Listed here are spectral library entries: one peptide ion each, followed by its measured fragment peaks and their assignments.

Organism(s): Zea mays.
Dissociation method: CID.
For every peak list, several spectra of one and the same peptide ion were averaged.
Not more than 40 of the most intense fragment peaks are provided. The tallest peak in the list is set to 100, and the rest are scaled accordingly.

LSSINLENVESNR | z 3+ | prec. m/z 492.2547
<pre>
376.188, 50 <y3+>
383.225, 8 <b4-H2O+>
402.196, 11 <int(SSIN)>
428.246, 8 <int(SINL)>
487.218, 19 <y4-H2O+>
497.267, 20 <b5-H2O+>
498.247, 18 <b5-NH3+>
505.230, 90 <y4+>
509.069, 33
515.271, 37 <b5+>
540.273, 6
558.280, 25
604.294, 52 <y5+>
614.286, 19
628.361, 28 <b6+>
633.311, 14
657.351, 7
681.307, 14
700.321, 14 <y6-H2O+>
701.312, 26 <y6-NH3+>
718.336, 100 <y6+>
721.359, 23
725.307, 7
726.403, 23
730.308, 8
746.398, 13
757.400, 13 <b7+>
812.345, 15
830.349, 32 <y7-NH3+>
847.382, 23 <y7+>
858.348, 8
</pre>
Confidence in the match: 99%

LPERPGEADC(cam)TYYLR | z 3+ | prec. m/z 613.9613
<pre>
288.197, 6 <y2+>
426.689, 10
451.258, 12 <y3+>
539.914, 6
557.229, 5
570.254, 8
576.255, 52 <y14+++>
666.313, 7 <int(PERPGE)>
715.366, 31 <y5+>
737.341, 9
750.836, 5 <y12++>
780.396, 8
814.416, 11
814.915, 12
815.357, 30 <y13++>
852.371, 12
854.881, 7 <y14-H2O++>
863.884, 100 <y14++>
875.399, 17 <y6+>
965.464, 9 <b9+>
1113.447, 4
</pre>
Confidence in the match: 99%

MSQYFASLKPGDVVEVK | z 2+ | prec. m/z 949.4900
<pre>
10.000, 1
246.175, 14 <y2+>
329.123, 13 <b3-H2O+>
347.131, 17 <b3+>
482.198, 15 <a4+>
510.194, 21 <b4+>
573.350, 26 <y5+>
629.267, 15 <a5+>
657.260, 23 <b5+>
694.883, 13 <y13++>
696.343, 12
728.298, 27 <b6+>
776.413, 19 <y14++>
797.320, 12 <b7-H2O+>
815.327, 17 <b7+>
824.439, 12 <y8-H2O+>
826.892, 16 <b15++>
840.443, 14 <y15++>
842.450, 100 <y8+>
884.461, 12
910.399, 24 <b8-H2O+>
928.411, 16 <b8+>
940.467, 14 <p-H2O++>
970.544, 38 <y9+>
1056.505, 11 <b9+>
1083.622, 11 <y10+>
1170.657, 21 <y11+>
1241.696, 18 <y12+>
</pre>
Confidence in the match: 99%

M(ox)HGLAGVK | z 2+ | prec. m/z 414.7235
<pre>
221.097, 26 <b2-CH4SO+>
246.178, 11 <y2+>
285.096, 14 <b2+>
312.170, 22
341.195, 18 <y7++>
342.116, 13 <b3+>
346.187, 17
370.236, 19
374.205, 39
374.228, 16 <y4+>
374.701, 23
380.216, 8
425.250, 19
427.204, 16 <a4+>
436.221, 9
445.216, 15
446.208, 8
455.200, 14 <b4+>
462.237, 9 <b5-CH4SO+>
487.318, 9 <y5+>
497.275, 19
502.235, 21
519.260, 18 <b6-CH4SO+>
526.235, 13 <b5+>
535.292, 14
544.336, 100 <y6+>
555.287, 8
565.246, 18 <b6-H2O+>
568.229, 13
573.308, 12
583.260, 40 <b6+>
588.310, 32
590.322, 11
601.296, 10
618.322, 11 <b7-CH4SO+>
619.333, 11
681.394, 24 <y7+>
682.325, 15 <b7+>
691.362, 9
716.386, 11
</pre>
Confidence in the match: 99%